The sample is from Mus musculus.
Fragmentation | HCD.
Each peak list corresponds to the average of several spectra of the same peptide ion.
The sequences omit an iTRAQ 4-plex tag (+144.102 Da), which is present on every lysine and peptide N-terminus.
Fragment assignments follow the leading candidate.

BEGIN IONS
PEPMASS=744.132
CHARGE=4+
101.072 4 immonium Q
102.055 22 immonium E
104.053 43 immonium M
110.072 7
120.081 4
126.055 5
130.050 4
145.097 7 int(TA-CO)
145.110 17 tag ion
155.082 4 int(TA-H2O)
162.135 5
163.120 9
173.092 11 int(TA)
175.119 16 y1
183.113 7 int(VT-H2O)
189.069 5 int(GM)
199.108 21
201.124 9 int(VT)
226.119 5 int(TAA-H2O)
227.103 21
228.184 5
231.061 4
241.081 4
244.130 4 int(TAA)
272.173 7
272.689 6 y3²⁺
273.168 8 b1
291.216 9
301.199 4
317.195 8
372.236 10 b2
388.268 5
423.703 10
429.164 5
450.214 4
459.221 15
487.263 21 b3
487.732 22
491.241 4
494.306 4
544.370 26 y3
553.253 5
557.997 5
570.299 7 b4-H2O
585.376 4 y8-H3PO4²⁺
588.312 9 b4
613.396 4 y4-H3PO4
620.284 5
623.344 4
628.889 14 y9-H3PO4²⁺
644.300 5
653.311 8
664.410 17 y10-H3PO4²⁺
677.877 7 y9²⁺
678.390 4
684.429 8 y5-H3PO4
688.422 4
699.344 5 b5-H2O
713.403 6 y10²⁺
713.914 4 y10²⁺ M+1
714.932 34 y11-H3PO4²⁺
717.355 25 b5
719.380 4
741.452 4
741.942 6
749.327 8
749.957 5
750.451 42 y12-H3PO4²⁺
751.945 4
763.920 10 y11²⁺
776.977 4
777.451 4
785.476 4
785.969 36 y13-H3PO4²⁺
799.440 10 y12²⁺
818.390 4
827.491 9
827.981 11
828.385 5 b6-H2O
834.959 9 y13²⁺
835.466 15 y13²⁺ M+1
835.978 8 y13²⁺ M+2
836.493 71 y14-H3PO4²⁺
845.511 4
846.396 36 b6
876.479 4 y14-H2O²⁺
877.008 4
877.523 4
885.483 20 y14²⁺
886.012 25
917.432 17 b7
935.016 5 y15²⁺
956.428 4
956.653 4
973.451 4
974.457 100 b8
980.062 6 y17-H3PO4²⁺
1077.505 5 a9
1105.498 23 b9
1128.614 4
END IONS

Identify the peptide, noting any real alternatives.
QVDTEEAGMVTAATASNVKAS[Phospho]PKR, probability 0.99